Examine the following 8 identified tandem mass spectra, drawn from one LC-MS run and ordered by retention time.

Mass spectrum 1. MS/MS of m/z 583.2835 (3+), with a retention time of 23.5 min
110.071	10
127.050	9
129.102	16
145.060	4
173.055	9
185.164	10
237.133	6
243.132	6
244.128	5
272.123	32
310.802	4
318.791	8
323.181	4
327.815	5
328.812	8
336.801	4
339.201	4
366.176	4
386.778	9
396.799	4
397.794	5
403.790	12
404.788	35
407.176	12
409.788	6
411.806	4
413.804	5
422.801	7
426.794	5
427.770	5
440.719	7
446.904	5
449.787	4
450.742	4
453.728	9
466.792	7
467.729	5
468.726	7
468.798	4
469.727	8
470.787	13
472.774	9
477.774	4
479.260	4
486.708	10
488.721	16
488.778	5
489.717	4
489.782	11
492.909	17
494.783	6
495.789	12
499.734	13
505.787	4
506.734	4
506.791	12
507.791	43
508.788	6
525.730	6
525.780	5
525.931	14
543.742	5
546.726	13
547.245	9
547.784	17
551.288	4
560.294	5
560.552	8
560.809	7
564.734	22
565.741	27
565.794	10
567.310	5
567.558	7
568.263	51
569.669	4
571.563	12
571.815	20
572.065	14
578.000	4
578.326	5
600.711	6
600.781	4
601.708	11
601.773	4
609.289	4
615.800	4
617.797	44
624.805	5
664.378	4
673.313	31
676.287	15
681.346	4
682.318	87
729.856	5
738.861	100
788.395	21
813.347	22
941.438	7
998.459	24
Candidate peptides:
1. GDVIEVHGKHEERQD (0.99)
Assigned peaks:
547.25	y4
676.29	y5
813.35	y6
407.18	y6++
941.44	y7
998.46	y8
499.73	y8++
568.26	y9++
617.80	y10++
682.32	y11++
738.86	y12++
492.91	y12+++
788.40	y13++
525.93	y13+++
173.06	b2
272.12	b3
609.29	y10-NH3++
673.31	y11-H2O++
729.86	y12-H2O++
145.06	a2
244.13	a3
237.13	internal VH
243.13	internal IE
323.18	internal HGK
366.18	internal EVH
479.26	internal IEVH
110.07	Imm-H

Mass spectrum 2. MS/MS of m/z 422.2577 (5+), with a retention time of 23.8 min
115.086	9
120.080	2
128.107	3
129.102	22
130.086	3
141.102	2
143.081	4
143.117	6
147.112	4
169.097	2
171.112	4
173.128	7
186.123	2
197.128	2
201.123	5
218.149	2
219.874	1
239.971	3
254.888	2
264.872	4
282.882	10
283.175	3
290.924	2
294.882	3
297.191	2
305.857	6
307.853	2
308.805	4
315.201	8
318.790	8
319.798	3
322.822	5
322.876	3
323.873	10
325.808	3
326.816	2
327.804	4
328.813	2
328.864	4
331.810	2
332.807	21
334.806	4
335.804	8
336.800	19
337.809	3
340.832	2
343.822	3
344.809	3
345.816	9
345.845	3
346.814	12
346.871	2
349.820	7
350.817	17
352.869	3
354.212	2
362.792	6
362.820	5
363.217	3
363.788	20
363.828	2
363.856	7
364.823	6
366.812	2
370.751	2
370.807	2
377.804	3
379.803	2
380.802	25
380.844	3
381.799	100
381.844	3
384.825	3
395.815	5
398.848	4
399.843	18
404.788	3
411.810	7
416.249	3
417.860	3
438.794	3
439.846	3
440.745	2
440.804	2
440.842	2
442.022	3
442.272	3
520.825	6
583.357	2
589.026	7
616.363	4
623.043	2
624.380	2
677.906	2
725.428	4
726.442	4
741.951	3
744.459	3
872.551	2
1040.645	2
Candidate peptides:
1. AAVTPGKKAAATPAKKTVTPAK (0.90)
Assigned peaks:
147.11	y1
218.15	y2
315.20	y3
416.25	y4
616.36	y6
744.46	y7
872.55	y8
1040.65	y10
520.83	y10++
677.91	y14++
741.95	y15++
589.03	y18+++
143.08	b2
129.10	y1-H2O
130.09	y1-NH3
201.12	y2-NH3
297.19	y3-H2O
726.44	y7-H2O
115.09	a2

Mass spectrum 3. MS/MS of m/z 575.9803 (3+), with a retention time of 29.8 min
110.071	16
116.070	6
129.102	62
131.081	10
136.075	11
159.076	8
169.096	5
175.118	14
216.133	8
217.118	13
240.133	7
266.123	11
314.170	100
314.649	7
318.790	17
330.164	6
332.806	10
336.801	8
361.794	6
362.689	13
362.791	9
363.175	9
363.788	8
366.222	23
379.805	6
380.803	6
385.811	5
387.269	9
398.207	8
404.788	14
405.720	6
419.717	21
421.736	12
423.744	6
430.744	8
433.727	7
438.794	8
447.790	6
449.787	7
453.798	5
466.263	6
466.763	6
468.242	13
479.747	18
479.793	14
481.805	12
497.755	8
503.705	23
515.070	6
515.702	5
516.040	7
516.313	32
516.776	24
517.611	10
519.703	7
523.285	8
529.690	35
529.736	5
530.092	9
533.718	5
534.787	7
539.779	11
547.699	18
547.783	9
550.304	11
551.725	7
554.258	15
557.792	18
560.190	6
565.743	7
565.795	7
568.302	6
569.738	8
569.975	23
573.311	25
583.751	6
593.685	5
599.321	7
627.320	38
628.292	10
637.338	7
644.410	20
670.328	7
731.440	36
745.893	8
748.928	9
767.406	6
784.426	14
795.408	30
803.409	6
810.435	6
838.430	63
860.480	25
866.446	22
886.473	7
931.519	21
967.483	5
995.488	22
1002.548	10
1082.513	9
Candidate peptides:
1. SAPRSGAPAAESKEIVR (0.99)
Assigned peaks:
175.12	y1
387.27	y3
516.31	y4
644.41	y5
731.44	y6
366.22	y6++
860.48	y7
430.74	y7++
931.52	y8
466.26	y8++
1002.55	y9
550.30	y10++
784.43	y15++
523.29	y15+++
159.08	b2
627.32	b7
362.69	b8++
795.41	b9
398.21	b9++
866.45	b10
433.73	b10++
995.49	b11
1082.51	b12
670.33	b14++
421.74	y7-H2O++
767.41	b16-H2O++
131.08	a2
599.32	a7
569.98	precursor-H2O+++
169.10	internal AP
216.13	internal SK
240.13	internal APA
466.76	y8++ isotope

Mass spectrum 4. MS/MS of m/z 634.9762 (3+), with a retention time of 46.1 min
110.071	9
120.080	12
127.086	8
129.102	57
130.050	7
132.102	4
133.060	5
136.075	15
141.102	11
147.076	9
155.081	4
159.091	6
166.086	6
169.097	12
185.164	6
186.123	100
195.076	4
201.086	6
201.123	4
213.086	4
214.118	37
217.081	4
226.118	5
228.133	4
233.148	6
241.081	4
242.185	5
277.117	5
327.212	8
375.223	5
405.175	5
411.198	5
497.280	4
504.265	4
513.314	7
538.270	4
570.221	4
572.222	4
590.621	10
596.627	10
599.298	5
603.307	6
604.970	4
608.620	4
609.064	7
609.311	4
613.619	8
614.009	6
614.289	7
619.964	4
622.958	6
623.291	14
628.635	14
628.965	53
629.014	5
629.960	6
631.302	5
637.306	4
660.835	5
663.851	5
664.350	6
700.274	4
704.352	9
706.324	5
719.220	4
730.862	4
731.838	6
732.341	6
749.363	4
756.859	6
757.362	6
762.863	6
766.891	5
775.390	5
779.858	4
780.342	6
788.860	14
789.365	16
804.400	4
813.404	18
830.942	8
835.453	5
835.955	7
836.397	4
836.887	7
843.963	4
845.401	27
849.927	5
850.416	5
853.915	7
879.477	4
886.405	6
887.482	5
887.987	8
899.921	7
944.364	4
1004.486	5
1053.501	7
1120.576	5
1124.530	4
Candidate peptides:
1. NVINGGSHAGNKLAM(+15.99)QEF (0.90)
Assigned peaks:
166.09	y1
570.22	y4
1053.50	y9
1124.53	y10
631.30	y11++
731.84	y14++
788.86	y15++
845.40	y16++
214.12	b2
850.42	b9
277.12	y2-H2O
405.18	y3-H2O
599.30	y11-CH4SO++
756.86	y15-CH4SO++
779.86	y15-H2O++
780.34	y15-NH3++
813.40	y16-CH4SO++
836.40	y16-H2O++
836.89	y16-NH3++
186.12	a2
628.97	precursor-H2O+++
110.07	Imm-H
120.08	Imm-F
732.34	y14++ isotope
757.36	y15-CH4SO++ isotope
789.37	y15++ isotope

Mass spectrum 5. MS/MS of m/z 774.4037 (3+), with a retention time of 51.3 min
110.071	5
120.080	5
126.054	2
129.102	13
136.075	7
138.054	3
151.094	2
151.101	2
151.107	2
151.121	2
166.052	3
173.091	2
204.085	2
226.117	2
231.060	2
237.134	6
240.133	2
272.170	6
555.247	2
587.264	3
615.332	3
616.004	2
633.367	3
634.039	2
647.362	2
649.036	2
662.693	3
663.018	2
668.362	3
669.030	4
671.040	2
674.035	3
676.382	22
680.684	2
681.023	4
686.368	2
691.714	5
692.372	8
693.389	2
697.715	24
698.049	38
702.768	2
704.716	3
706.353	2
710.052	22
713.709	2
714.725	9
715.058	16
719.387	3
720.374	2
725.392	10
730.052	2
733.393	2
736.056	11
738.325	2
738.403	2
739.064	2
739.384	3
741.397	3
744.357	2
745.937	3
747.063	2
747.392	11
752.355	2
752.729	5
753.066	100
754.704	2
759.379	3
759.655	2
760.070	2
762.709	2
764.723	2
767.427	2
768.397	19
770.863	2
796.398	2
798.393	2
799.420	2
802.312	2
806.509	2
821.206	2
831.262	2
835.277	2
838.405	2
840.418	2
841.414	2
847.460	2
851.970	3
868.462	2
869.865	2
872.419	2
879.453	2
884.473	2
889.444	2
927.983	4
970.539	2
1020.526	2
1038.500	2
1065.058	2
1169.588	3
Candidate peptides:
1. DDAPRAVFPSIVGRPRHQGVM(+15.99) (0.90)
Assigned peaks:
166.05	y1
587.26	y5
840.42	y7
725.39	y13++
674.04	y18+++
697.72	y19+++
736.06	y20+++
231.06	b2
555.25	b5
872.42	b8
1169.59	b11
741.40	b14++
668.36	y12-NH3++
693.39	y13-CH4SO++
1038.50	b10-H2O
927.98	b17-NH3++
1020.53	b19-NH3++
753.07	precursor-CH4SO+++
768.40	precursor-H2O+++
110.07	Imm-H
120.08	Imm-F
698.05	y19+++ isotope

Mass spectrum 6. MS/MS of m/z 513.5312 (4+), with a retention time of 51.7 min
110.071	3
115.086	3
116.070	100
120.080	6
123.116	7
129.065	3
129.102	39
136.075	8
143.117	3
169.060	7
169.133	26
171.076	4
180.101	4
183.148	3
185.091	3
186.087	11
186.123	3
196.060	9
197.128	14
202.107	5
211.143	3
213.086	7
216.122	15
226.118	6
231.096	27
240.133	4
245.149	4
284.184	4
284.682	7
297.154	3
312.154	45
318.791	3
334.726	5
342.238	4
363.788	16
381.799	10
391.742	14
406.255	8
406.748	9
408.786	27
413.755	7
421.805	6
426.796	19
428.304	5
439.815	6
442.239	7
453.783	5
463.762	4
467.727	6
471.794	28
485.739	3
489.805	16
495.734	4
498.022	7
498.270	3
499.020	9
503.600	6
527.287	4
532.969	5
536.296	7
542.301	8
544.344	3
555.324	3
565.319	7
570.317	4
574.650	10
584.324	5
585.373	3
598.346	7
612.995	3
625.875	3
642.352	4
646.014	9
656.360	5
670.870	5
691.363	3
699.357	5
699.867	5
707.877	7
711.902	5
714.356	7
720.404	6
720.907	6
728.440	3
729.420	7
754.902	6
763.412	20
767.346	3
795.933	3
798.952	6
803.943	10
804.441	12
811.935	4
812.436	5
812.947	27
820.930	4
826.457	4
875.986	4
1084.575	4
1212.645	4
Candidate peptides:
1. GQKQIWRIEGSNKVPVDP (0.99)
Assigned peaks:
116.07	y1
231.10	y2
186.09	b2
442.24	b4
555.32	b5
570.32	b9++
763.41	b13++
812.95	b14++
542.30	b14+++
574.65	b15+++
646.01	b17+++
213.09	y2-H2O
312.15	y3-H2O
169.06	b2-NH3
297.15	b3-NH3
754.90	b13-NH3++
803.94	b14-H2O++
584.32	internal QIWR
804.44	b14-H2O++ isotope

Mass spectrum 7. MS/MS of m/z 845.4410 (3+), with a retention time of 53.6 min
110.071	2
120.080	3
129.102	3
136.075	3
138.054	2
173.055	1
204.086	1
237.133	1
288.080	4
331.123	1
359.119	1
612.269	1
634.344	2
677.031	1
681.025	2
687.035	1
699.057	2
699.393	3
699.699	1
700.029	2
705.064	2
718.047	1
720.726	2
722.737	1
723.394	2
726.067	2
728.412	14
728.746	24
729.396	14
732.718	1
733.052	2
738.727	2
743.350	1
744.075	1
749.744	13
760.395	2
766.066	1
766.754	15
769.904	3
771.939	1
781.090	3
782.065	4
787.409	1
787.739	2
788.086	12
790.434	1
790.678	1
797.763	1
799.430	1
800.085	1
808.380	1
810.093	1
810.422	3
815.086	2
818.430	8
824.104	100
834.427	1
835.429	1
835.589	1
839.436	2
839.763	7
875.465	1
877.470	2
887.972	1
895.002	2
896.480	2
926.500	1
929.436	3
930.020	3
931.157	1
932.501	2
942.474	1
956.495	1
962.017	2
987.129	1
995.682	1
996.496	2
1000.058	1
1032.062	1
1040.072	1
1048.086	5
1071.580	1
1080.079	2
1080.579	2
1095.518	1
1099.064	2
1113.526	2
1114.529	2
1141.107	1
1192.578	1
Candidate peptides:
1. GDDAPRAVFPSIVGRPRHQGVM(+15.99)VG (0.90)
Assigned peaks:
743.35	y7
996.50	y9
926.50	y17++
962.02	y18++
1040.07	y19++
749.74	y21+++
788.09	y22+++
173.06	b2
288.08	b3
359.12	b4
612.27	b6
929.44	b9
1113.53	b11
769.90	b15++
818.43	b16++
896.48	b17++
932.50	y9-CH4SO
930.02	y18-CH4SO++
1080.08	y20-NH3++
1095.52	b11-H2O
887.97	b17-NH3++
956.50	b18-NH3++
331.12	a4
824.10	precursor-CH4SO+++
839.44	precursor-H2O+++
839.76	precursor-NH3+++
110.07	Imm-H
120.08	Imm-F
1080.58	y20-NH3++ isotope
1114.53	b11 isotope

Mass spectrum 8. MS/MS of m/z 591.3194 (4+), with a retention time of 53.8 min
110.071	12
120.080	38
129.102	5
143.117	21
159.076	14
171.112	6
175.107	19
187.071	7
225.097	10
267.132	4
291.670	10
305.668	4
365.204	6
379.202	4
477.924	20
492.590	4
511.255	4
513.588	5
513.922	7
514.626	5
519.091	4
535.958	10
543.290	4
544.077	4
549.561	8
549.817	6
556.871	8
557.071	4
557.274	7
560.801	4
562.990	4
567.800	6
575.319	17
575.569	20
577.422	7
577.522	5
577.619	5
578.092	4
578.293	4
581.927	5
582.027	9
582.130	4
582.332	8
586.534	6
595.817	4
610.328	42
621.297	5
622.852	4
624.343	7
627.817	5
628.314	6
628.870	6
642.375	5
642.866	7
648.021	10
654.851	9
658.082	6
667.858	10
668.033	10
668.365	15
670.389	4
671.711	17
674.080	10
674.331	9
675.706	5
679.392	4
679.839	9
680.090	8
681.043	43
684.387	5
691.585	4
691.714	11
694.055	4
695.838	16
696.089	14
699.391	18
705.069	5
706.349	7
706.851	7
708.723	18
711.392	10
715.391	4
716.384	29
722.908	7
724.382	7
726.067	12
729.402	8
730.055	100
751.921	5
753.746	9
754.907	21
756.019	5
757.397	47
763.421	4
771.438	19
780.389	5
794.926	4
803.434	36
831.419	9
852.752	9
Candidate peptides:
1. DAPRAVFPSIVGRPRHQGVM(+15.99)VG (0.90)
Assigned peaks:
175.11	y2
654.85	y12++
711.39	y13++
754.91	y14++
803.43	y15++
535.96	y15+++
726.07	y20+++
187.07	b2
610.33	b6
305.67	b6++
757.40	b7
379.20	b7++
648.02	b18+++
681.04	b19+++
730.06	b20+++
622.85	y12-CH4SO++
679.39	y13-CH4SO++
722.91	y14-CH4SO++
771.44	y15-CH4SO++
794.93	y15-NH3++
159.08	a2
582.33	a6
729.40	a7
575.32	precursor-CH4SO++++
143.12	internal AV-CO
171.11	internal AV
110.07	Imm-H
120.08	Imm-F
575.57	precursor-CH4SO++++ isotope

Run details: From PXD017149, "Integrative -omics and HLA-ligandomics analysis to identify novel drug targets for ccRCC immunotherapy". The sample analysed here came from Homo sapiens. Sample conditions: material: tumor tissue; clinical group: clear cell renal cell carcinoma; extract: HLA class II peptides (Tü39 and L243 immunoprecipitation). No protease was added before measurement. Mass spectrometer LTQ Orbitrap, fragmentation HCD.